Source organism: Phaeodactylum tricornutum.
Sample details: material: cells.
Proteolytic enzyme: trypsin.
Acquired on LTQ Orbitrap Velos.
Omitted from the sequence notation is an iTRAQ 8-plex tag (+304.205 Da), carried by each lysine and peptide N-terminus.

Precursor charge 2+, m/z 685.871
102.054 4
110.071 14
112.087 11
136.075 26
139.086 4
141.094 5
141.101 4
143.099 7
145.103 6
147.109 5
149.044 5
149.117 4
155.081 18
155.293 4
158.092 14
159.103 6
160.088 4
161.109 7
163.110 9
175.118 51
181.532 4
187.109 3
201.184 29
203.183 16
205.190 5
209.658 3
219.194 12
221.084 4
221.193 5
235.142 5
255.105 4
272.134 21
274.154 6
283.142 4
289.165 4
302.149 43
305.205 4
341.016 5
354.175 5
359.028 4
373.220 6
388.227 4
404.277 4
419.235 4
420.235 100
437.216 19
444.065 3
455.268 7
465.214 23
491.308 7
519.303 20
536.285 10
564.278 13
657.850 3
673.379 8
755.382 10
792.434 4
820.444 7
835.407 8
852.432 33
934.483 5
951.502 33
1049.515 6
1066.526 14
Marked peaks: 175.118 [y1 +R], 289.165 [y2 +N], 388.227 [y3 +V], 755.382 [y6 +GFY], 852.432 [y7 +P], 951.502 [y8 +V], 420.235 [b1 +D], 519.303 [b2 +V], 673.379 [b4 +PG], 820.444 [b5 +F], 158.092 [y1-NH3], 272.134 [y2-NH3], 835.407 [y7-NH3], 934.483 [y8-NH3], 491.308 [a2], 155.081 [internal PG], 302.149 [internal PGF], 465.214 [internal PGFY], 564.278 [internal PGFYV], 112.087 [imm R-NH3], 136.075 [imm Y]
Match: DVPGFYVNR (99%)
Modifications: only the fixed ones | Formula: C56[13C]7H95N16[15N]O17 | Calculated monoisotopic mass: 1369.7297 Da | Intensity explained: 61% | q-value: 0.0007 | Source protein: enoyl-CoA hydratase (PTTT1_LOCUS37933, A0A8J9SSE8) | Residues: 465-473 | Precursor neutral mass: 1369.727 Da